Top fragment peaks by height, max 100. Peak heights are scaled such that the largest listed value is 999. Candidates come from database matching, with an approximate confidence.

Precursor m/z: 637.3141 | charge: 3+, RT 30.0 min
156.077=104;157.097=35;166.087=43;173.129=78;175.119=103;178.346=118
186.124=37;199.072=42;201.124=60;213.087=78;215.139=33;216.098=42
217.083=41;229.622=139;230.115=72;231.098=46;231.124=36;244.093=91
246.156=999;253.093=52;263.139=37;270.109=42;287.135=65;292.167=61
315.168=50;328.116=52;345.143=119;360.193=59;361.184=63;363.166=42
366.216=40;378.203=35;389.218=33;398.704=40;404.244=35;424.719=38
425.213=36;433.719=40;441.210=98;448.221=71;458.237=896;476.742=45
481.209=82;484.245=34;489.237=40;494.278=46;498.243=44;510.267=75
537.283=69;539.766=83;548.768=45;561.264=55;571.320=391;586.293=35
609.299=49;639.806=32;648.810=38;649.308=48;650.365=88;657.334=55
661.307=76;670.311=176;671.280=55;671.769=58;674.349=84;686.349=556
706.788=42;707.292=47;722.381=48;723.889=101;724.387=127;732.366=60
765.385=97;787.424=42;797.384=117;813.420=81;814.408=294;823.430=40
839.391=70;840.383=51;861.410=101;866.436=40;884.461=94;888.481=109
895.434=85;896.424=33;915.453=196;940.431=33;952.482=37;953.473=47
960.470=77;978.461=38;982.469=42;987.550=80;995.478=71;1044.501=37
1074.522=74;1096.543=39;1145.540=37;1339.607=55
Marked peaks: y1 +R 175.119; y2 +A 246.156; y3 +D 361.184; y4 +P 458.237; y4^2 229.622; y5 +I 571.320; y6 +D 686.349; y7 +Q 814.408; y8 +T 915.453; y9 +E 1044.501; y10 +T 1145.540; b1 +(carb)-I 157.097; b4 +KHD 537.283; b5 +I 650.365; b6 +D 765.385; b7 +T 866.436; b7^2 433.719; b8 +E 995.478; b8^2 498.243; b9^2 +T 548.768; b11 +QD 1339.607; b11^2 670.311; y4-NH3 441.210; y7-NH3 797.384; y7-H2O^2 398.704; b3-H2O 404.244; b7-H2O^2 424.719; b7-NH3^2 425.213; b8-NH3 978.461; b8-H2O^2 489.237; b9-H2O^2 539.766; b11-H2O^2 661.307; internal DT-H2O 199.072; internal PD 213.087; internal QD-CO 216.098; internal DT 217.083; internal TQ 230.115; internal TE 231.098; internal QD 244.093; internal HD 253.093; internal TQD 345.143; internal HDID 481.209
Shortlist:
1. (carb)-IKHDIDTETQDIPDAR | 75%
2. IK(carb)HDIDTETQDIPDAR | 10%
3. none of these | 15%
Same sequence; the site is what is uncertain.
Precursor neutral mass: 1908.920 Da

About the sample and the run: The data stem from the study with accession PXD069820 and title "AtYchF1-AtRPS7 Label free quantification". The sample material stems from Arabidopsis thaliana. Recorded for this sample: material: whole seedlings; time: 11 days old. Digested with trypsin. Acquisition: HCD on Orbitrap Fusion Lumos.